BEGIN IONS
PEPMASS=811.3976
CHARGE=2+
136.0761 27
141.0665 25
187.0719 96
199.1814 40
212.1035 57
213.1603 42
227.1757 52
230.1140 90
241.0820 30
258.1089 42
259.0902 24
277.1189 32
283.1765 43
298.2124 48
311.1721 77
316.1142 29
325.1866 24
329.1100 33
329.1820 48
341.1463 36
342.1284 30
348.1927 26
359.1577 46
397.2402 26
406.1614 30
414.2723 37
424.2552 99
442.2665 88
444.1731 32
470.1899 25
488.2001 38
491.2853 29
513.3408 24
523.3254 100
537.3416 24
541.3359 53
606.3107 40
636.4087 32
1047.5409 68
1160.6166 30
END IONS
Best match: AGTVLVLFEETQES[+27.9949]A 40% or other 60%
Precursor neutral mass: 1620.781 Da
Labelled peaks: 523.3254 (b6-H2O); 424.2552 (b5-H2O); 187.0719 (y2-H2O); 230.1140 (b3); 442.2665 (b5); 311.1721 (b4-H2O); 212.1035 (b3-H2O); 541.3359 (b6); 329.1820 (b4); 359.1577 (internal-ETQ); 258.1089 (internal-QE); 213.1603 (internal-VL); 488.2001 (internal-EETQ); 414.2723 (a5); 341.1463 (internal-ETQ-H2O); 277.1189 (internal-FE); 636.4087 (b7-H2O); 444.1731 (y4-H2O); 241.0820 (internal-EE-H2O); 406.1614 (internal-FEE); 1160.6166 (b11); 316.1142 (y3-H2O); 259.0902 (internal-EE); 513.3408 (a6)

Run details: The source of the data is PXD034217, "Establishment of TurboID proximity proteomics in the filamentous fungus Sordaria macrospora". The biological material was derived from Sordaria macrospora. Experimental condition: material: mycelium; medium: Sordaria Westergaard's medium with 50 nM biotin and 40 mg/L arginine; time: 4 days growth; treatment: biotin boost 10 µM, 30 min; extract: biotin affinity purification (Strep-Tactin). Protein cleavage by trypsin. MS used: Q Exactive HF. These are deconvoluted peaks, so an ion of higher charge, the precursor included, can appear at its 1+ m/z.